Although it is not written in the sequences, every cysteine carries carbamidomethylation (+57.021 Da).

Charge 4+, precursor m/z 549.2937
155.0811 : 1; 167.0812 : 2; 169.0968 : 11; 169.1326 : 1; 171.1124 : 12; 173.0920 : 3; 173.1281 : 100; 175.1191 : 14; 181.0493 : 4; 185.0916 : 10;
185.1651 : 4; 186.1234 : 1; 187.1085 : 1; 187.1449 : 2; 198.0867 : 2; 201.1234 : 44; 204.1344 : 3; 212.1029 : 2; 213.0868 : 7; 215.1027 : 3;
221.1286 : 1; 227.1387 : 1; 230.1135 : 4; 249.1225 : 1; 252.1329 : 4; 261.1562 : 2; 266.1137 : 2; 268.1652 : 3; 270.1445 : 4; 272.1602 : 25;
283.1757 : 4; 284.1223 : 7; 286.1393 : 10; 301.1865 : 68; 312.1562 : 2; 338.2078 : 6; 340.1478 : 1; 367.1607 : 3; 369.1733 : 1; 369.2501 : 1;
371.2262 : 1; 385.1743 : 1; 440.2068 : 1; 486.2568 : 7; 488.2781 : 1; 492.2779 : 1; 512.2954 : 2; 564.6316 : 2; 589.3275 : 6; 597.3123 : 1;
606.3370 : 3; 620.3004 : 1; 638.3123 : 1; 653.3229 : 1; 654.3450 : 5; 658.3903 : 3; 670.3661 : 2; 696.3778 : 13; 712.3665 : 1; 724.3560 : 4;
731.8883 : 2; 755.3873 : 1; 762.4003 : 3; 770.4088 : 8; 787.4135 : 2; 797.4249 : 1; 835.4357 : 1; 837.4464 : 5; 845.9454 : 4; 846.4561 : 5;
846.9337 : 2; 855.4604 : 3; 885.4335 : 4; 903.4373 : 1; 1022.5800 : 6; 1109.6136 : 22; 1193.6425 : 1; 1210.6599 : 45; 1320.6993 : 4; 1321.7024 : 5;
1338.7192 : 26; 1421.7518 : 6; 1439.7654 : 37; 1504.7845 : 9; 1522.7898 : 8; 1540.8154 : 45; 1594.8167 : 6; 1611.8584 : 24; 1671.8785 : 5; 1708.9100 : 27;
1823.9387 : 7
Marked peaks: 175.12 y1 | 512.30 y4 | 696.38 y6 | 1022.58 y9 | 1109.61 y10 | 1210.66 y11 | 1338.72 y12 | 1439.77 y13 | 1540.82 y14 | 1611.86 y15 | 1708.91 y16 | 1823.94 y17 | 201.12 b2 | 272.16 b3 | 371.23 b4 | 486.26 b5 | 654.35 b7 | 755.39 b8 | 1193.64 y11-NH3 | 597.31 y11-NH3 2+ | 1320.70 y12-H2O | 1321.70 y12-NH3 | 1421.75 y13-H2O | 1522.79 y14-H2O | 762.40 y14-NH3 2+ | 1594.82 y15-NH3 | 797.42 y15-H2O 2+ | 845.95 y16-H2O 2+ | 846.46 y16-NH3 2+ | 173.13 a2 | 155.08 internal AT-H2O | 167.08 internal PS-H2O | 169.10 internal PA | 171.11 internal AV | 173.09 internal AT | 185.09 internal PS | 187.11 internal VD-CO | 212.10 internal TQ-H2O | 213.09 internal DP | 215.10 internal VD | 230.11 internal TQ | 252.13 internal PAT-H2O | 270.14 internal PAT | 284.12 internal DPA | 286.14 internal AVD | 312.16 internal VDP | 385.17 internal DPAT
Leading candidate: SLAVDPATTQTSGLRPSTHVR (prob. 0.99)
Formula: C92H156N30O32
Theoretical neutral mass: 2193.1502 Da
Precursor mass error: -2.0 ppm
Share of listed intensity explained: 76%
Bonds covered: 14 of 20
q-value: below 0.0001
Protein match: histidine kinase (SMACR_00616, A0A8S8ZHC5)
Position in protein: 16-36
Taxon: Sordaria macrospora
Neutral mass: 2193.146 Da
Order not shown by the fragments: S1-L2, G13-R15, P16-S17, T18-V20

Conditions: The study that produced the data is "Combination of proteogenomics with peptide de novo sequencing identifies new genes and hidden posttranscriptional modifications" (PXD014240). Sample organism: Sordaria macrospora. Sample conditions: strain: R19027 (wild type); genotype: wild type; genome: PRJNA391581; material: mycelium; time: 7 days; medium: BMM liquid medium; method: trypsin digestion, pH 8. The proteins were cleaved with trypsin.